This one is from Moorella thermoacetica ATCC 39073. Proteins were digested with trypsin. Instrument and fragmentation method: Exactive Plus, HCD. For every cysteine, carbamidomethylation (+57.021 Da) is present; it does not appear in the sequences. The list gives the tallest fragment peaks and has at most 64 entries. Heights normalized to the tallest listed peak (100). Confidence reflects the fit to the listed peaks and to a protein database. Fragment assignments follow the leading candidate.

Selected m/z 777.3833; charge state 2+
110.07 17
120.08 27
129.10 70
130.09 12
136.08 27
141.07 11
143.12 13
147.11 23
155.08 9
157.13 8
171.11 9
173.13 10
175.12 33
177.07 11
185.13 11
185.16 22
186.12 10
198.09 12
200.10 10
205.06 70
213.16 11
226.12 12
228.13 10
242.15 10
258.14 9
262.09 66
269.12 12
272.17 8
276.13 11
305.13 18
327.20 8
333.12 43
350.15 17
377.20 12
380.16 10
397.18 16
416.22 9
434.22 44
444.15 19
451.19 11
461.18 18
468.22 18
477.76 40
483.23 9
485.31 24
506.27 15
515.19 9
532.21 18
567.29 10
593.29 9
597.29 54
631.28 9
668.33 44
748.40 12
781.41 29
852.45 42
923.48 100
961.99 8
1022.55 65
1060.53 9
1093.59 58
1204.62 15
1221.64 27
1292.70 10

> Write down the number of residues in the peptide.
It contains 16 residues.

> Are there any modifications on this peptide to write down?
Yes, report oxidation on M1.

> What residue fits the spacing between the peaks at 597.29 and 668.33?
Taking the difference yields 71.04, in agreement with alanine (A), residue mass 71.04.

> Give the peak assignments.
147.11  y1 +K
377.20  y3 +TE
434.22  y4 +G
597.29  y5 +Y
668.33  y6 +A
781.41  y7 +L
852.45  y8 +A
923.48  y9 +A
1022.55  y10 +V
1093.59  y11 +A
1221.64  y12 +Q
205.06  b2 +M(ox)G
262.09  b3 +G
333.12  b4 +A
461.18  b5 +Q
532.21  b6 +A
631.28  b7 +V
129.10  y1-H2O
130.09  y1-NH3
258.14  y2-H2O
416.22  y4-H2O
1204.62  y12-NH3
141.07  b2-CH4SO
198.09  b3-CH4SO
269.12  b4-CH4SO
397.18  b5-CH4SO
444.15  b5-NH3
468.22  b6-CH4SO
515.19  b6-NH3
567.29  b7-CH4SO
177.07  a2
305.13  a4
143.12  internal AV-CO
157.13  internal AL-CO
171.11  internal AV
185.13  internal AL
200.10  internal AQ
242.15  internal AVA
327.20  internal AALA
136.08  imm(Y)

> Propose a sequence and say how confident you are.
- M(ox)GGAQAVAALAYGTEK, probability 99%

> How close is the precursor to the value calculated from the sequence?
Against the calculated m/z of 777.3850, the error is -2.2 ppm.

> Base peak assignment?
What appears at m/z 923.48 is y9, namely the last 9 residues (AALAYGTEK), charge 1+.

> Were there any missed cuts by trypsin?
No site was missed.

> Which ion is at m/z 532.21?
m/z 532.21: b6, the first 6 residues (MGGAQA), charge 1+.